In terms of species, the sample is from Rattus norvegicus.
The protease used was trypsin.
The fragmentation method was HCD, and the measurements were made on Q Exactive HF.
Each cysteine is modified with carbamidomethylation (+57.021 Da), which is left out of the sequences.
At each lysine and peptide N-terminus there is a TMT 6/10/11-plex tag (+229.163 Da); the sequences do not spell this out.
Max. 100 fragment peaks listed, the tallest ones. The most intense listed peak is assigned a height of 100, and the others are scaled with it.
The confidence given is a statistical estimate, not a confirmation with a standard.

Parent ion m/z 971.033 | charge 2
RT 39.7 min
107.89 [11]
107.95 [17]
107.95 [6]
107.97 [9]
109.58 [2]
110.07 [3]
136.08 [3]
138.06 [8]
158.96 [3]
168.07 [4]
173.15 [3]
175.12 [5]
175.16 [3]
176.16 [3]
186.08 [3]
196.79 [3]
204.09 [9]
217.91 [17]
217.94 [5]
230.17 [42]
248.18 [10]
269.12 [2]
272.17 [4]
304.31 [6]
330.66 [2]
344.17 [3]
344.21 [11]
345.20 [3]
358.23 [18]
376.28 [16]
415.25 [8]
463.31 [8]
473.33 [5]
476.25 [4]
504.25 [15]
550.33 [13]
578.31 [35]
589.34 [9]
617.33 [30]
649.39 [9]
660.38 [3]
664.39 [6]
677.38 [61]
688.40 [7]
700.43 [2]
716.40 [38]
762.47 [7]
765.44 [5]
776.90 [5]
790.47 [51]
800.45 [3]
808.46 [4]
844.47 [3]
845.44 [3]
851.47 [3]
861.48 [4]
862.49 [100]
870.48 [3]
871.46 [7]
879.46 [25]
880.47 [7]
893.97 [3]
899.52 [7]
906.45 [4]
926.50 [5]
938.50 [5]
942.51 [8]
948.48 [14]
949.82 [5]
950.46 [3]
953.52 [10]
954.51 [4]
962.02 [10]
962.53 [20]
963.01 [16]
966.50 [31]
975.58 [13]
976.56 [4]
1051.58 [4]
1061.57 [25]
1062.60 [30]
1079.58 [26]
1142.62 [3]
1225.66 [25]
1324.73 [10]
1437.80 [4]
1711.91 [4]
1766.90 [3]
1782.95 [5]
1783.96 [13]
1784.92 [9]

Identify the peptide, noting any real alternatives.
NCLVYSIPTNSSK
Assignment confidence: confident
Runners-up: none

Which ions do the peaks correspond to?
136.08 imm. Y, 230.17 tag ion, 344.21 b1, 376.28 y1, 463.31 y2, 476.25 a2, 504.25 b2, 550.33 y3, 589.34 a3, 617.33 b3, 664.39 y4, 688.40 a4, 716.40 b4, 765.44 y5, 844.47 y6-18, 845.44 y6-17, 851.47 a5, 862.49 y6, 879.46 b5, 938.50 a6, 948.48 b6-18, 962.02 p-18^2, 962.53 p-17^2, 966.50 b6, 975.58 y7, 1051.58 a7, 1061.57 b7-18, 1062.60 y8, 1079.58 b7, 1225.66 y9, 1324.73 y10, 1437.80 y11

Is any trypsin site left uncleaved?
No site was missed.

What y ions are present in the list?
y1, y2, y3, y4, y5, y6, y7, y8, y9, y10 and y11.